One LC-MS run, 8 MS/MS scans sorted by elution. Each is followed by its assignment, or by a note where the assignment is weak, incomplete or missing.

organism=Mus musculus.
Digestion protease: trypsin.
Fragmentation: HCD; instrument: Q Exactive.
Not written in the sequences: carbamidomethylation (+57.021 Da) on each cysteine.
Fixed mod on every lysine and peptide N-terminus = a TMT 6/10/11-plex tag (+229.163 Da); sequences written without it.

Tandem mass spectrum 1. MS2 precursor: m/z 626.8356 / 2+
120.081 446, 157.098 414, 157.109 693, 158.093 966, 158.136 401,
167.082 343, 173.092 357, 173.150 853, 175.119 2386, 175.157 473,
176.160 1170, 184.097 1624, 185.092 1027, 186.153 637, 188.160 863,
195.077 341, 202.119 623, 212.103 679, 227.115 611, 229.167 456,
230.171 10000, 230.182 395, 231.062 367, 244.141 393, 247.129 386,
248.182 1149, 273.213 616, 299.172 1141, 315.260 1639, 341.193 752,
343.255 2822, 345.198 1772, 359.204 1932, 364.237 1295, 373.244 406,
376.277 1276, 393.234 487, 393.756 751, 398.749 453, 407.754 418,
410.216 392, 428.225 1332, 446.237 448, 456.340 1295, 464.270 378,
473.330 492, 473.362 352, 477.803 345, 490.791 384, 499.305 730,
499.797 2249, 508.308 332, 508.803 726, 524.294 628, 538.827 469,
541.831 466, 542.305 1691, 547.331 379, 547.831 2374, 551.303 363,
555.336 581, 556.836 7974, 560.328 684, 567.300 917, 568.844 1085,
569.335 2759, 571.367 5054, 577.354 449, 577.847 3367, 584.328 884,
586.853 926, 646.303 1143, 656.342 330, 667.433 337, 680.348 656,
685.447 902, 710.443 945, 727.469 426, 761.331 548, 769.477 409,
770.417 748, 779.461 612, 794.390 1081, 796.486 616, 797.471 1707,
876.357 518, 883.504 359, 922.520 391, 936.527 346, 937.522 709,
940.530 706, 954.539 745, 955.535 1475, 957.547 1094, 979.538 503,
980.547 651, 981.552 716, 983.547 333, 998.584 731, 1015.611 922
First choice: LLDRS[+79.9663]PSR - 0.50; LLDRSPS[+79.9663]R - 0.50
Neutral mass: 1251.657 Da
Peak annotations for the leading candidate:
ion	m/z
y1-H2O	157.109
y1-NH3	158.093
y1	175.119
whole tag	230.171
y2-H2O	244.141
a1	315.260
y3-H2O	341.193
b1	343.255
y3	359.204
b4++	364.237
b5-H3PO4++	398.749
y4-H3PO4	428.225
b2	456.340
b7-H3PO4++	490.791
b3	571.367
precursor-H3PO4++	577.847
y5-H3PO4	584.328
b4-NH3	710.443
b4	727.469
b5-H3PO4	796.486

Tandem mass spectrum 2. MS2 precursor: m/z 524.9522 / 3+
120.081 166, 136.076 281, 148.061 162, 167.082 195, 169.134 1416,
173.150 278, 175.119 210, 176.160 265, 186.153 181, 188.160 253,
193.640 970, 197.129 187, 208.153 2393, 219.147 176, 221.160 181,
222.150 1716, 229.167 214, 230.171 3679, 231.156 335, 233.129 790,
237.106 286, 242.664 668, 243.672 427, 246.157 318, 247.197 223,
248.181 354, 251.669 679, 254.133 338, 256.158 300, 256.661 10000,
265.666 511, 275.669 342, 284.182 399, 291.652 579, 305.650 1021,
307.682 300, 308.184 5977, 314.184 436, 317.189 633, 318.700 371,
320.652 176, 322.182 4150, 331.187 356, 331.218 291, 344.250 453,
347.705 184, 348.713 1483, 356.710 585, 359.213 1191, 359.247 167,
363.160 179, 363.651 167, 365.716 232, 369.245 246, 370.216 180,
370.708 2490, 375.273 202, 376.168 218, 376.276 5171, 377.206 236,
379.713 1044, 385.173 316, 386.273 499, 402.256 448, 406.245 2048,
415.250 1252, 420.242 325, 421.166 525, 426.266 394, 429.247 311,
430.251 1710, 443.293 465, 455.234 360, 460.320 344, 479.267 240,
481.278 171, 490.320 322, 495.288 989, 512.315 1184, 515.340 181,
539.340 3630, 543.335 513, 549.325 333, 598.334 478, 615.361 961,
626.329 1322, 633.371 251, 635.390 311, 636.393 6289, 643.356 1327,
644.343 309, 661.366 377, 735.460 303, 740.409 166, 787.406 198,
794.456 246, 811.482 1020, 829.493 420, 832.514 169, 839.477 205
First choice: RGS[+79.9663]MPVPYK - 0.99
Theoretical neutral mass: 1571.8301 Da | Mass error: +3.0 ppm | Neutral mass: 1571.835 Da | Order not fixed by the main ion series: none
Peak annotations:
ion	m/z
Y immonium	136.076
internal PV-CO	169.134
b1++	193.640
internal PV	197.129
b2++	222.150
whole tag	230.171
b3-H3PO4++	256.661
b3++	305.650
y3++	318.700
b4-H3PO4++	322.182
y1-NH3	359.247
b5-H3PO4++	370.708
y1	376.276
b1	386.273
b6-H3PO4++	420.242
b2-NH3	426.266
b2	443.293
b3-H3PO4	512.315
y2	539.340
y3	636.393
b4-H3PO4	643.356
y4	735.460
b5-H3PO4	740.409
y5	832.514
b6-H3PO4	839.477

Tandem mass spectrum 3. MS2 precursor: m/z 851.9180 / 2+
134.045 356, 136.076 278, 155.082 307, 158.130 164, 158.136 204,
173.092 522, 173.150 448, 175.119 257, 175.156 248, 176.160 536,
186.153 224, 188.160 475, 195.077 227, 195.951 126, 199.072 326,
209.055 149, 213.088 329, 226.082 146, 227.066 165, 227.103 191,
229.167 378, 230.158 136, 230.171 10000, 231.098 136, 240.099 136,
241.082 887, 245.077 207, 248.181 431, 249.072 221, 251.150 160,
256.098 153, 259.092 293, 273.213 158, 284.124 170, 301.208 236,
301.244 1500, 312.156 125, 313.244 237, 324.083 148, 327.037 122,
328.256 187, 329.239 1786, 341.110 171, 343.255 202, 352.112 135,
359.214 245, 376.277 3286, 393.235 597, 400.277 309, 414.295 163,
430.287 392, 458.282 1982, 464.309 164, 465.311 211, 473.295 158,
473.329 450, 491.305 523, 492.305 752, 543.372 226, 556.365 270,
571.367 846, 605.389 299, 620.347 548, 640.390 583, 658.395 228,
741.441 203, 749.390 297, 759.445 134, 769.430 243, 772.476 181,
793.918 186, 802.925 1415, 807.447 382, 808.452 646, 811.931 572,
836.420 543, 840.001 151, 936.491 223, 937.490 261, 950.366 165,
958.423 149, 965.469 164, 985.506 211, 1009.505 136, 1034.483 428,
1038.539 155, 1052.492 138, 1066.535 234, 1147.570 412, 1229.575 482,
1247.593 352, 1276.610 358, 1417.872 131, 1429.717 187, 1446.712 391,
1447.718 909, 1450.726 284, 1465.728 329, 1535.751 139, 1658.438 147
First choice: VELS[+79.9663]ESEEDK - 0.98
Theoretical neutral mass: 1701.8116 Da | Mass error: +5.8 ppm | Neutral mass: 1701.821 Da | Order not fixed by the main ion series: none
Peak annotations:
ion	m/z
whole tag	230.171
a1	301.244
b1	329.239
y1	376.277
a2	430.287
b2	458.282
y2-H2O	473.295
y2	491.305
a3	543.372
b3	571.367
y3	620.347
b4-H3PO4	640.390
y4	749.390
b5-H3PO4	769.430
precursor-H3PO4++	802.925
y5	836.420
y6	965.469
b7-H3PO4	985.506
y7-H3PO4	1034.483
y8-H3PO4	1147.570
b9-H3PO4	1229.575
y9-H3PO4	1276.610

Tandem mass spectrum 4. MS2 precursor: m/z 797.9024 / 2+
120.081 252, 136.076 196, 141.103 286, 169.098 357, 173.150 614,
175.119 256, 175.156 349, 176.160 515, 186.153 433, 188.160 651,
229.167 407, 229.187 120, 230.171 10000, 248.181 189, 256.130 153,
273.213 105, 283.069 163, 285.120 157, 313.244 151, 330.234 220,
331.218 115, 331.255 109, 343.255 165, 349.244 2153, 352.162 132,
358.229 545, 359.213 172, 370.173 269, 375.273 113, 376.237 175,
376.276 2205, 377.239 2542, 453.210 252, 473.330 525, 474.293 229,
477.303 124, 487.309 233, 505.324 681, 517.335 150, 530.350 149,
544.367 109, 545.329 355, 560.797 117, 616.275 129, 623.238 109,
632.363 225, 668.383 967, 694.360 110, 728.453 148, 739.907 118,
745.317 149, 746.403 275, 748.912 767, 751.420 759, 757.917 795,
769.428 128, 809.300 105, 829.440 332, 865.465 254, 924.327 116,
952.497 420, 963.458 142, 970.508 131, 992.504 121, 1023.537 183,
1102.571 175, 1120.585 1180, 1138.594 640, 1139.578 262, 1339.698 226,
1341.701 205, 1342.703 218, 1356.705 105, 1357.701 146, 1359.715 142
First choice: FPASNT[+79.9663]YEK - 0.99
Theoretical neutral mass: 1593.7846 Da | Mass error: +3.6 ppm | Neutral mass: 1593.790 Da | Order not fixed by the main ion series: none
Peak annotations:
ion	m/z
F immonium	120.081
Y immonium	136.076
whole tag	230.171
internal PAS	256.130
a1	349.244
internal PASN	370.173
y1	376.276
b1	377.239
b2	474.293
y2-H2O	487.309
y2	505.324
a3	517.335
b3	545.329
y8-H3PO4++	560.797
b4	632.363
y3	668.383
b5	746.403
precursor-H3PO4++	748.912
y4-H3PO4	751.420
b6-H3PO4	829.440
y5-H3PO4	865.465
y6-H3PO4	952.497
b7-H3PO4	992.504
y7-H3PO4	1023.537
y8-H3PO4	1120.585

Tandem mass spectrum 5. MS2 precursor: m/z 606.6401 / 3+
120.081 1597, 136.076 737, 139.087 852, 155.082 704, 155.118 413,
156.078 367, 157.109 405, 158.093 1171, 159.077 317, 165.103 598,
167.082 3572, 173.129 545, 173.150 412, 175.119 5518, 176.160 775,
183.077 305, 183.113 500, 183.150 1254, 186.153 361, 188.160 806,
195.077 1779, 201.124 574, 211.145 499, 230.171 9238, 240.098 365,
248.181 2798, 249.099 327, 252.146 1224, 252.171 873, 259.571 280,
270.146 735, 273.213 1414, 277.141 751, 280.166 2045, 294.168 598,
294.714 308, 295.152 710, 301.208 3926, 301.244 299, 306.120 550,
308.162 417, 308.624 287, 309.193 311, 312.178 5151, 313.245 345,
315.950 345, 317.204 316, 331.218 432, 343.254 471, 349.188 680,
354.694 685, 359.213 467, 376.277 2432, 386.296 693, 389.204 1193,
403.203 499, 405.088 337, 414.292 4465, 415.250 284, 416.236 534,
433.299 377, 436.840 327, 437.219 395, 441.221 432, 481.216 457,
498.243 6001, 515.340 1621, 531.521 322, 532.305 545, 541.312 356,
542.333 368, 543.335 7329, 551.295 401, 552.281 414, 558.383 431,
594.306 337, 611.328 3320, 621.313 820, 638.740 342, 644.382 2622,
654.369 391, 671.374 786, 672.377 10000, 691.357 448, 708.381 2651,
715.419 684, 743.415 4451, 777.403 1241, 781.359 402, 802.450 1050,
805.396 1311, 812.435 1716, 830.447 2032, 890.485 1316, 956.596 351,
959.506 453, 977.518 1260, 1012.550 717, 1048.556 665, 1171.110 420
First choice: ALEEASLS[+79.9663]PLGEHR - 0.99
Theoretical neutral mass: 1816.8923 Da | Mass error: +3.4 ppm | Neutral mass: 1816.898 Da | Order not fixed by the main ion series: L7-S8
Peak annotations:
ion	m/z
y1-H2O	157.109
y1-NH3	158.093
internal AS	159.077
internal SL-CO	173.129
y1	175.119
internal SL-H2O	183.113
internal PL-CO	183.150
internal SL	201.124
internal PL	211.145
whole tag	230.171
a1	273.213
y2-H2O	294.168
y2-NH3	295.152
b1	301.208
y2	312.178
y6++	354.694
a2	386.296
y7-H3PO4++	389.204
b2	414.292
y3	441.221
y4-NH3	481.216
y4	498.243
a3	515.340
b3	543.335
y5-NH3	594.306
y5	611.328
a4	644.382
b4-H2O	654.369
b4	672.377
y6-NH3	691.357
y6	708.381
a5	715.419
b5	743.415
y7-H3PO4	777.403
a6	802.450
b6-H2O	812.435
b6	830.447
y8-H3PO4	890.485
y9-H3PO4	977.518
b8-H3PO4	1012.550
y10-H3PO4	1048.556

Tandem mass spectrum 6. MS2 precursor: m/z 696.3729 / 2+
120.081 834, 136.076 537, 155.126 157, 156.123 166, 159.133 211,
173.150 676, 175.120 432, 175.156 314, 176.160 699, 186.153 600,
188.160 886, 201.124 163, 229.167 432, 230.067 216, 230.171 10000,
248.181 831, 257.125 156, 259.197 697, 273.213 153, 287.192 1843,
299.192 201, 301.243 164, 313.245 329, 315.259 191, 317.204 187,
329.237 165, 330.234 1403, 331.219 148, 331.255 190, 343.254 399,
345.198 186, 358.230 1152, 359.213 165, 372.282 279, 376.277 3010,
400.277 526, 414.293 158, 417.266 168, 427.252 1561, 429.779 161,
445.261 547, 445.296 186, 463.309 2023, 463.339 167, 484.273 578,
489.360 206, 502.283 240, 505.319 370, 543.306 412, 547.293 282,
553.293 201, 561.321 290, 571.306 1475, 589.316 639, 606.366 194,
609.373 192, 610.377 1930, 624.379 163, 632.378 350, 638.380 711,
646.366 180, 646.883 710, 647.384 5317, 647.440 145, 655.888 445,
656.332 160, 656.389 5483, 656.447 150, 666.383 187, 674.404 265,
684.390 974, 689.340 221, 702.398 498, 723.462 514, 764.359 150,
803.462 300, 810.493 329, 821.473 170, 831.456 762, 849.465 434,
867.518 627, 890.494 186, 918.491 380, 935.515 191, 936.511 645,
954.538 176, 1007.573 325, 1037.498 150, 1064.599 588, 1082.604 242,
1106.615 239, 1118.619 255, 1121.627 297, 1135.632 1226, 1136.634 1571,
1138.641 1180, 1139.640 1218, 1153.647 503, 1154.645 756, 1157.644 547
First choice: GAS[+79.9663]GSIFSK - 0.85; GASGS[+79.9663]IFSK - 0.10
Theoretical neutral mass: 1390.7263 Da | Mass error: +3.5 ppm | Neutral mass: 1390.731 Da | Order not fixed by the main ion series: none
Peak annotations for the leading candidate:
ion	m/z
F immonium	120.081
whole tag	230.171
a1	259.197
b1	287.192
a2	330.234
b2	358.230
y1	376.277
b3-H3PO4	427.252
y2-H2O	445.296
y2	463.309
b4-H3PO4	484.273
b5-H3PO4	571.306
y3	610.377
precursor-H3PO4++	647.384
b6-H3PO4	684.390
y4	723.462
b6-H2O	764.359
y5	810.493
b7-H3PO4	831.456
y6	867.518
b8-H3PO4	918.491
y8-H3PO4	1007.573

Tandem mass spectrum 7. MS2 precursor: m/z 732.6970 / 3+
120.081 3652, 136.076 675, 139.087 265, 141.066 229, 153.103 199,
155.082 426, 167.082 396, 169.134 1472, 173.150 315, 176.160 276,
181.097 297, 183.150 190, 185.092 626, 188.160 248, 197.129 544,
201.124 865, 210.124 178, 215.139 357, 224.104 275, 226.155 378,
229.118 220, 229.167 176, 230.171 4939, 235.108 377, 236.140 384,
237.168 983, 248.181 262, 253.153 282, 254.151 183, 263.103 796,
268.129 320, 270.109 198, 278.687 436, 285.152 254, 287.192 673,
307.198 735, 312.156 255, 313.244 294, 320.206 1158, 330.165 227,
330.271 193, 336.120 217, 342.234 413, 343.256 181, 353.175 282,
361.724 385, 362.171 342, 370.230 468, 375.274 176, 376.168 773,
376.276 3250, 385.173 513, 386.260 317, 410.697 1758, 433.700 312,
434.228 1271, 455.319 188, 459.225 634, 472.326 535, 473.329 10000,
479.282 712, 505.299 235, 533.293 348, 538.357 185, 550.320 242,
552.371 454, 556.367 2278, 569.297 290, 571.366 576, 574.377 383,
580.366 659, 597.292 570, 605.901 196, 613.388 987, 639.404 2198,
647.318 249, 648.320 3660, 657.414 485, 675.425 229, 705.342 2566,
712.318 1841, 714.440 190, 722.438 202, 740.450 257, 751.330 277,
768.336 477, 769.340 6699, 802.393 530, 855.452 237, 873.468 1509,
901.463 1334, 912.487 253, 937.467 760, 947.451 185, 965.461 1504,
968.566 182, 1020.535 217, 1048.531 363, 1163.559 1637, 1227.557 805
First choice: GM[+15.9949]YDGPVFDLTTT[+79.9663]PK - 0.55; GM[+15.9949]YDGPVFDLT[+79.9663]TTPK - 0.40
Neutral mass: 2195.069 Da
Peak annotations for the leading candidate:
ion	m/z
F immonium	120.081
Y immonium	136.076
internal GP	155.082
internal PV-CO	169.134
internal PV	197.129
internal DL-CO	201.124
internal LT	215.139
internal DL	229.118
whole tag	230.171
internal FD-CO	235.108
y2++	237.168
internal GPV	254.151
internal FD	263.103
internal DGP	270.109
y3-H3PO4++	278.687
b1	287.192
internal DLT-H2O	312.156
internal DLT	330.165
internal YDG	336.120
internal VFD	362.171
b2-CH4SO	370.230
y1	376.276
b2	434.228
y2-H2O	455.319
internal PVFD	459.225
y2	473.329
b3-CH4SO	533.293
y3-H3PO4	556.367
a3	569.297
b3	597.292
b4-CH4SO	648.320
y4-H3PO4	657.414
b5-CH4SO	705.342
b4	712.318
b5-H2O	751.330
b5	769.340
b6-CH4SO	802.393
b7-CH4SO	901.463
a7	937.467
b7-H2O	947.451
b7	965.461
b8-CH4SO	1048.531
b9-CH4SO	1163.559
b9	1227.557

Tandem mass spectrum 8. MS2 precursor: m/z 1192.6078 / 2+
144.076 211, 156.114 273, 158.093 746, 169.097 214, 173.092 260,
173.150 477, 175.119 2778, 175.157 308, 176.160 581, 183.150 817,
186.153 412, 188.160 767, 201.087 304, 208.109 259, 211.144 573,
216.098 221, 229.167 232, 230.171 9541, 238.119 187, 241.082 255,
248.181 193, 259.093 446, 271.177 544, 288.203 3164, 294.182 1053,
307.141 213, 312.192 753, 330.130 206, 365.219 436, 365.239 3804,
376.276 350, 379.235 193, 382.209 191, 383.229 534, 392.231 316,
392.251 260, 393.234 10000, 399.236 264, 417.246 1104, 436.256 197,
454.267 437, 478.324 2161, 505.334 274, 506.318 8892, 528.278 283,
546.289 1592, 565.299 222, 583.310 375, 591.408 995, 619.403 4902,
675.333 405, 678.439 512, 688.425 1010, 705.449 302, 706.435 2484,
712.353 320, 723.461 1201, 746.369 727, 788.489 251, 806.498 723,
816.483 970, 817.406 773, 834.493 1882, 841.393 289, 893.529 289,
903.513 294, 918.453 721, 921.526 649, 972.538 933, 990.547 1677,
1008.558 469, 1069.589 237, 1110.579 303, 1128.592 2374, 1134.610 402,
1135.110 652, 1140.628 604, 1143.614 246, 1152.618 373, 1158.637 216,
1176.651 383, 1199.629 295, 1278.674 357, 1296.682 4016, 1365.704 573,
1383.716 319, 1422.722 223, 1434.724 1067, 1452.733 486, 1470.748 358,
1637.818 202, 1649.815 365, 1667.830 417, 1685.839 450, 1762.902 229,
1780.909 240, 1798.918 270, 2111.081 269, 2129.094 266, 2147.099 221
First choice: YLLSQSS[+79.9663]PAPLTAAEEELR - 0.98
Theoretical neutral mass: 2383.1875 Da | Mass error: +5.7 ppm | Neutral mass: 2383.201 Da | Order not fixed by the main ion series: P10-L11
Peak annotations:
ion	m/z
y1-NH3	158.093
internal PA	169.097
internal TA	173.092
y1	175.119
internal PL-CO	183.150
internal AE	201.087
internal PL	211.144
internal SQ	216.098
whole tag	230.171
internal EE-H2O	241.082
internal EE	259.093
y2-NH3	271.177
y2	288.203
internal PLT-H2O	294.182
internal PLT	312.192
internal AEE	330.130
a1	365.239
internal PAPL	379.235
internal APLT	383.229
b1	393.234
y3-H2O	399.236
y3	417.246
internal PLTAA	454.267
a2	478.324
b2	506.318
y4-H2O	528.278
y4	546.289
internal PLTAAE	583.310
a3	591.408
b3	619.403
y5	675.333
a4	678.439
b4-H2O	688.425
b4	706.435
y6	746.369
a5	806.498
b5-H2O	816.483
y7	817.406
b5	834.493
a6	893.529
b6-H2O	903.513
y8	918.453
b6	921.526
b7-H3PO4	990.547
y10-H2O	1110.579
y10	1128.592
precursor-H3PO4++	1143.614
b9-H3PO4	1158.637
y11	1199.629
y12-H2O	1278.674
y12	1296.682
y13-H3PO4	1365.704
y14-H3PO4	1452.733
y16-H3PO4	1667.830
y17-H3PO4	1780.909